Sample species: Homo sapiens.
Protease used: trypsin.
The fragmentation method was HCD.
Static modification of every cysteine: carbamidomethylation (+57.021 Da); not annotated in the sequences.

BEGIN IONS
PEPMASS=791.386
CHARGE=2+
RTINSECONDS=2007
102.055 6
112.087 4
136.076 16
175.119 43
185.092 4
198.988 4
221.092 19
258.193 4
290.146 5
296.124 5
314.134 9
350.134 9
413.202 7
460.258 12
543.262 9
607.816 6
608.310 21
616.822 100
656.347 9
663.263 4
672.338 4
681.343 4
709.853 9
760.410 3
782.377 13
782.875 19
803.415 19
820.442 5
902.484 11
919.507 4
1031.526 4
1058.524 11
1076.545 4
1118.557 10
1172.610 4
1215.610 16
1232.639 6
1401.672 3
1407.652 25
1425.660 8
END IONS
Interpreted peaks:
* 102.055 = imm E
* 112.087 = imm R-NH3
* 136.076 = imm Y
* 175.119 = y1
* 185.092 = internal PS
* 221.092 = b2
* 290.146 = y2
* 296.124 = internal EPS-H2O
* 314.134 = internal EPS
* 350.134 = b3
* 413.202 = internal PSEV
* 460.258 = y7++
* 543.262 = y4-NH3
* 607.816 = y10-H2O++
* 608.310 = y10-NH3++
* 616.822 = y10++
* 656.347 = y5-NH3
* 663.263 = b6
* 672.338 = y11-H2O++
* 681.343 = y11++
* 709.853 = y12++
* 782.377 = precursor-H2O++
* 782.875 = precursor-NH3++
* 803.415 = y6-NH3
* 820.442 = y6
* 902.484 = y7-NH3
* 919.507 = y7
* 1031.526 = y8-NH3
* 1118.557 = y9-NH3
* 1215.610 = y10-NH3
* 1232.639 = y10
* 1401.672 = y12-NH3
* 1407.652 = b12
Sequence: YGEPSEVFINRDR - 99%
Modifications: none
Formula: C69H104N20O23
Theoretical neutral mass: 1580.7583 Da
Protein: Paraspeckle component 1 (PSPC1, Q8WXF1)
Position in protein: 105-117
Species: Homo sapiens
Precursor neutral mass: 1580.757 Da
Order taken from the database: P4-E6, F8-R11